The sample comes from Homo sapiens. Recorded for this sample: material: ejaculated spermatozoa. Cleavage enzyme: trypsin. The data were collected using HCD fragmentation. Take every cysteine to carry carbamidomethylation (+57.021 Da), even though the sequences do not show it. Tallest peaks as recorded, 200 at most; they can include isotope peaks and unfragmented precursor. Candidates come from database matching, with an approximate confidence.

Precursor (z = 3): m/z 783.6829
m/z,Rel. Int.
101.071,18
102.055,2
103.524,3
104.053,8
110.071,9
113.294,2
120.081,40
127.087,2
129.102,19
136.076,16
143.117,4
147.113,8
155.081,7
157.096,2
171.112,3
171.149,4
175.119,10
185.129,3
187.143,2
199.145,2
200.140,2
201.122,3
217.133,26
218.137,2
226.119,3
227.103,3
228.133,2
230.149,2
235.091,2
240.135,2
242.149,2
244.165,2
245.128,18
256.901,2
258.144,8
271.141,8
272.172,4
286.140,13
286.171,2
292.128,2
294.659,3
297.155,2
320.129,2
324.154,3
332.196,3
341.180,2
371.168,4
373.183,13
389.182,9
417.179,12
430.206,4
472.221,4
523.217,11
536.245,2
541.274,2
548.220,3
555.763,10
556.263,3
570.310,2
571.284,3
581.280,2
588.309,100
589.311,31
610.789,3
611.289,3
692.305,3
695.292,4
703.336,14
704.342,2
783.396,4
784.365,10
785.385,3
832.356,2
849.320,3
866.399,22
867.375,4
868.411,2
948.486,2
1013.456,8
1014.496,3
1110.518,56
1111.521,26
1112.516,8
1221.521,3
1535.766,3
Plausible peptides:
* N(+0.98)GIMMFDGPFQPFYDPSTQR (confidence 0.99)
Modified residues: deamidation on N1; Error: +1.1 ppm; Share of listed intensity explained: 73%; Source protein: UBX domain-containing protein 11 (UBXN11, Q5T124); Protein positions: 240-259
Peak annotations: 101.07 (Q immonium) | 104.05 (M immonium) | 120.08 (F immonium) | 127.09 (int GP-CO) | 136.08 (Y immonium) | 143.12 (int GI-CO) | 155.08 (int GP) | 171.11 (int GI) | 175.12 (y1) | 217.13 (int PF-CO) | 218.14 (int PF-CO 13C) | 226.12 (int QP) | 245.13 (int PF) | 258.14 (a3) | 286.14 (b3) | 294.66 (y5 2+) | 389.18 (a4) | 417.18 (b4) | 430.21 (int GPFQ) | 523.22 (int PFYD) | 548.22 (b5) | 555.76 (y9 2+) | 556.26 (y9 2+ 13C) | 571.28 (y5-NH3) | 588.31 (y5) | 589.31 (y5 13C) | 610.79 (y10-H2O 2+) | 611.29 (y10-H2O 2+ 13C) | 695.29 (b6) | 703.34 (y6) | 704.34 (y6 13C) | 849.32 (b8-H2O) | 866.40 (y7) | 1110.52 (y9) | 1111.52 (y9 13C) | 1112.52 (y9 13C2)